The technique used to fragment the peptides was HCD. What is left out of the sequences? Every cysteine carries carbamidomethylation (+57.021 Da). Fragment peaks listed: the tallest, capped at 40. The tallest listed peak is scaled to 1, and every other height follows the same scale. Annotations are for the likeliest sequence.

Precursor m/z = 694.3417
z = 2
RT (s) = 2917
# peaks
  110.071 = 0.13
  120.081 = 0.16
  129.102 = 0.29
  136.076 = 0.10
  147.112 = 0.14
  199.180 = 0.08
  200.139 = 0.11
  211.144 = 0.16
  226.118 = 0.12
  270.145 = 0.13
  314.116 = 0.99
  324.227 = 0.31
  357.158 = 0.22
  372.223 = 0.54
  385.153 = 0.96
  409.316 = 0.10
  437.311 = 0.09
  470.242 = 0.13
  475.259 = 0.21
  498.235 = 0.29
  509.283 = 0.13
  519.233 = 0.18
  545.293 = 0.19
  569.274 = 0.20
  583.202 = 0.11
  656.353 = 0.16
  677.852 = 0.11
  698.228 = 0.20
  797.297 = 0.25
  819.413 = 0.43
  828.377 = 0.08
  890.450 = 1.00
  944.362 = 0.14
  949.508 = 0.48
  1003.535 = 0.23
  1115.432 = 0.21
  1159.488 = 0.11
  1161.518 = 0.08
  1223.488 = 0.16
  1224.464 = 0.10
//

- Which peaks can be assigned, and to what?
  immonium H (110.07), immonium F (120.08), y1-H2O (129.10), immonium Y (136.08), y1 (147.11), internal PQ (226.12), b3 (314.12), a4 (357.16), y3 (372.22), b4 (385.15), a5 (470.24), b5 (498.24), y4 (509.28), internal AYFH (519.23), b6 (569.27), y5 (656.35), y6 (819.41), y7 (890.45), y8 (1003.54)

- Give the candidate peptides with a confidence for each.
  [Gln->pyro-Glu]-QAMAIAYFHPQK
Estimated probability: 0.99
Next best: none found